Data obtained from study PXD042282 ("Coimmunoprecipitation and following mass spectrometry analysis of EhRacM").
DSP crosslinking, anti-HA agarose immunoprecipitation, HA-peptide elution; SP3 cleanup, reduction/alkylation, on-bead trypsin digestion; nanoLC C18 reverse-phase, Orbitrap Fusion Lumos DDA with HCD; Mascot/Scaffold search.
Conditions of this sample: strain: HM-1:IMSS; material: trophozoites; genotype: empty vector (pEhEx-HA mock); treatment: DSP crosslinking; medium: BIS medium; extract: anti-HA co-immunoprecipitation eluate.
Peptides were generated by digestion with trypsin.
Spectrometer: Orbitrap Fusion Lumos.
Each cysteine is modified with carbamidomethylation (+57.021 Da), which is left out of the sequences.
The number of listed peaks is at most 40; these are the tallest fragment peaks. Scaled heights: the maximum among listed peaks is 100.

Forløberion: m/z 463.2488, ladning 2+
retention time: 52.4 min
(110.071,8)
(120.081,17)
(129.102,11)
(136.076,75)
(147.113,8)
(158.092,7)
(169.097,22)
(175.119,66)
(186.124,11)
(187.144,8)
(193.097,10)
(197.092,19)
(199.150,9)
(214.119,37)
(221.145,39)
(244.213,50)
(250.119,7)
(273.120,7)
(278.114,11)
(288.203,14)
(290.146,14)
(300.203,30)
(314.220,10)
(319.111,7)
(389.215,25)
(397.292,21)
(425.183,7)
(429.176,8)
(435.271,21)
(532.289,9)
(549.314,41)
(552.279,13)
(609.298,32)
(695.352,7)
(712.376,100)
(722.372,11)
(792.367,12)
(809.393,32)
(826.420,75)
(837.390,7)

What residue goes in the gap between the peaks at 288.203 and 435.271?
With a residue mass of 147.068, phenylalanine (F) matches the gap of 147.068.

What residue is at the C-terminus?
Arginine, R.

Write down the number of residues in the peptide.
Its length is 7 residues.

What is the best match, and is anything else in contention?
- VNYNFIR [near certain]

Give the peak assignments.
120.08	immonium F
136.08	immonium Y
158.09	y1-NH3+
175.12	y1+
186.12	a2+
197.09	b2-NH3+
214.12	b2+
250.12	int. NY-CO
278.11	int. NY
288.20	y2+
425.18	int. YNF
435.27	y3+
532.29	y4-NH3+
549.31	y4+
695.35	y5-NH3+
712.38	y5+
809.39	y6-NH3+
826.42	y6+